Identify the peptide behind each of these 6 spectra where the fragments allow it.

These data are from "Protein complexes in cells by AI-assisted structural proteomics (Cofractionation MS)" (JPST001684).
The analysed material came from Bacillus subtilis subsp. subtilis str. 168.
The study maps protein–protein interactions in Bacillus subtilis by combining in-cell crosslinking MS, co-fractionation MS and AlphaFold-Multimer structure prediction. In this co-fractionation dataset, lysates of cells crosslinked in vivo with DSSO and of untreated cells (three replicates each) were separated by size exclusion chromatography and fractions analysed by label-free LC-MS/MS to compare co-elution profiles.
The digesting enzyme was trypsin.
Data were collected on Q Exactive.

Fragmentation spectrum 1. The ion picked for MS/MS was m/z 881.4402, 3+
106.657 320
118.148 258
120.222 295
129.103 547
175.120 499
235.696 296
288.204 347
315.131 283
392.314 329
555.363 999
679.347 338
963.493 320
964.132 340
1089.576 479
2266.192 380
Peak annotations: 175.120 y1 +R, 288.204 y2 +L, 555.363 y5 +PAV, 315.131 int(DAQ)
Peptide: RM(+15.99)YVLQQLEDAQTSYNMPAVLR, probability 50%; else RMYVLQQLEDAQTSYNM(+15.99)PAVLR, probability 10%; else other, probability 40%
These differ only in where the modification sits.

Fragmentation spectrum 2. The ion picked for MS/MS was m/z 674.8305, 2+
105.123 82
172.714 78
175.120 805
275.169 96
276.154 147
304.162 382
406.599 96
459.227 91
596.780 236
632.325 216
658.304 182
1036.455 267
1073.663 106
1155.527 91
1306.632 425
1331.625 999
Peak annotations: 175.120 y1 +R, 304.162 y2 +E, 1036.455 y8, 596.780 y9^2+ +R
Peptide: RRPNFNMEER, probability 90%
Molecular formula: C55H89N21O17S; Precursor error: -0.1 ppm

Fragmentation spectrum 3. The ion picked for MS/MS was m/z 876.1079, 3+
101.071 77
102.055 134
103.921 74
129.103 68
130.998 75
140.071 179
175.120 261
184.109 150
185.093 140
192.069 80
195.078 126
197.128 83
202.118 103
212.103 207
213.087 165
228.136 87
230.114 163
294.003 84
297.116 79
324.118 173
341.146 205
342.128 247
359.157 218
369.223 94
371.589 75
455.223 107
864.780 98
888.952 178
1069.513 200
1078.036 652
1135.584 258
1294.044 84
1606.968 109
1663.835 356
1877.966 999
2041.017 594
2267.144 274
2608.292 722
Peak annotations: 175.120 y1 +R, 1663.835 y14, 888.952 y15^2+ +L, 1877.966 y16 +T, 2041.017 y17 +Y, 1078.036 y18^2+ +N, 230.114 b2 +QT, 359.157 b3 +E, 1069.513 y18-NH3^2+, 212.103 b2-H2O, 213.087 b2-NH3, 341.146 b3-H2O, 342.128 b3-NH3, 101.071 a1, 202.118 a2, 102.055 imm E
Peptide: QTEINYTLSGEDRIENQFTVLR, probability 90%
Molecular formula: C113H180N32O40; Precursor error: -0.6 ppm

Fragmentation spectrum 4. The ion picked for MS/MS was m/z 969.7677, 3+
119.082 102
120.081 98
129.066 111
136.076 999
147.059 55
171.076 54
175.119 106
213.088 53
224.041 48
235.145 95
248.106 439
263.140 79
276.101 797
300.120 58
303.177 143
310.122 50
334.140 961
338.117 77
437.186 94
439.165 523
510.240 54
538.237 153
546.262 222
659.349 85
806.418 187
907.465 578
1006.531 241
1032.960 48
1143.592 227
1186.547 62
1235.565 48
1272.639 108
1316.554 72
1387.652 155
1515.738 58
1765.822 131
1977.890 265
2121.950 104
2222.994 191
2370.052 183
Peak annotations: 175.119 y1 +R, 303.177 y3 +GA, 546.262 y5 +NE, 659.349 y6 +I, 806.418 y7 +F, 907.465 y8 +T, 1006.531 y9 +V, 1143.592 y10 +H, 1272.639 y11 +E, 1387.652 y12 +D, 1765.822 y15 +SYQ, 1977.890 y17 +PD, 1032.960 y18^2+ +S, 2121.950 y19 +G, 2222.994 y20 +T, 2370.052 y21 +F, 276.101 b2 +TC[+71.0371], 439.165 b3 +Y, 538.237 b4 +V, 248.106 a2, 510.240 a4, 129.066 int(GA), 213.088 int(PD), 235.145 int(YV-CO), 263.140 int(YV), 300.120 int(SPD), 310.122 int(C[+71.0371]Y-CO), 338.117 int(C[+71.0371]Y), 437.186 int(C[+71.0371]YV), 120.081 imm F, 136.076 imm Y
Peptide: TC[+71.0371]YVFTGSPDSYQDEHVTFINEGAR, probability 90%

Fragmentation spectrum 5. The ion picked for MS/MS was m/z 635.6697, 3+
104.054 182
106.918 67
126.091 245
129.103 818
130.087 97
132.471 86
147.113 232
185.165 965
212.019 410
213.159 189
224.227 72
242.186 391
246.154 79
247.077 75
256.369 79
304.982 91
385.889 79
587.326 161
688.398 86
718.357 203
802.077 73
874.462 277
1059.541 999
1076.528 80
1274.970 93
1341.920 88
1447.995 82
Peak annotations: 147.113 y1 +K, 242.186 b2 +KI, 587.326 b5 +DMV, 718.357 b6 +M, 1059.541 b9 +INN, 129.103 y1-H2O, 130.087 y1-NH3, 104.054 imm M
Peptide: KIDMVMINNNNTELKK, probability 90%
Molecular formula: C80H141N23O26S2; Precursor error: +0.7 ppm

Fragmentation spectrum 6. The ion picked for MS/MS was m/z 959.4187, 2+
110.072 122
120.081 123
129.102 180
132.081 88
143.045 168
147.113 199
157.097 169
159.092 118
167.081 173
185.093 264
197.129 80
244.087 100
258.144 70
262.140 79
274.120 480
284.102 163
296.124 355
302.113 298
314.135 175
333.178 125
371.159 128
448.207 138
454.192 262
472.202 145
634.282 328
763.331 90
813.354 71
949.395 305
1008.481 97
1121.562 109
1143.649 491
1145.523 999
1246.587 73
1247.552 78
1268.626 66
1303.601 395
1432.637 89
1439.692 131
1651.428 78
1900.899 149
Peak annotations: 147.113 y1 +K, 262.140 y2 +D, 333.178 y3 +A, 448.207 y4 +D, 634.282 y5 +W, 763.331 y6 +E, 949.395 y7 +W, 1145.523 y9 +PV, 1246.587 y10 +T, 1303.601 y11 +G, 1432.637 y12 +E, 302.113 b2 +DW, 129.102 y1-H2O, 284.102 b2-H2O, 274.120 a2, 157.097 int(PS-CO), 167.081 int(PS-H2O), 185.093 int(PS), 197.129 int(PV), 296.124 int(PSE-H2O), 314.135 int(PSE), 371.159 int(PSEG), 472.202 int(PSEGT), 813.354 int(PVWEWD), 159.092 imm W
Peptide: DWPSEGTPVWEWDADK, probability 99%
Molecular formula: C88H116N20O29; Precursor error: +0.6 ppm